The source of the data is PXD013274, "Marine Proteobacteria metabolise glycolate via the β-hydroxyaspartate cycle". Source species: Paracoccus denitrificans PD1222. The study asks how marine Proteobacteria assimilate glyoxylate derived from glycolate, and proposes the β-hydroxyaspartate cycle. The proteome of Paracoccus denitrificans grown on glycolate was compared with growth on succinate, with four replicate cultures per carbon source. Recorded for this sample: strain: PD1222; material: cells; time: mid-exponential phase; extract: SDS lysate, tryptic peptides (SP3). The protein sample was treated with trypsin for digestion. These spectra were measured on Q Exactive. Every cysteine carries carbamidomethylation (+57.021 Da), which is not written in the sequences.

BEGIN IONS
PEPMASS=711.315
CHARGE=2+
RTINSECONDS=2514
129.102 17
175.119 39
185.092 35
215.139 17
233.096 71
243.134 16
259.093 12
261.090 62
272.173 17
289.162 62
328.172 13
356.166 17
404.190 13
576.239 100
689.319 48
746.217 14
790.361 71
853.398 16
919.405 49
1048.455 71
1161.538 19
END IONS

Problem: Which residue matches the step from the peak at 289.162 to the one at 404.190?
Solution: The peaks are 115.028 apart, matching aspartate (D) with residue mass 115.027.

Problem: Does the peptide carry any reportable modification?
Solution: No, nothing to report.

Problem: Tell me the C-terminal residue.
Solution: Arginine, symbol R.

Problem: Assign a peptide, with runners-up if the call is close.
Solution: EMIEETLGDDNR
Confidence in the match: almost certain, 99%

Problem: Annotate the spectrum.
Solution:
y_5 576.239
a_2 233.096
y_7 790.361
y_9 1048.455
y_2 289.162
b_2 261.090
y_8 919.405
y_6 689.319
y_1 175.119
y_10 1161.538
b_3-H2O 356.166
TL internal 215.139
IE internal 243.134
y_3 404.190
EE internal 259.093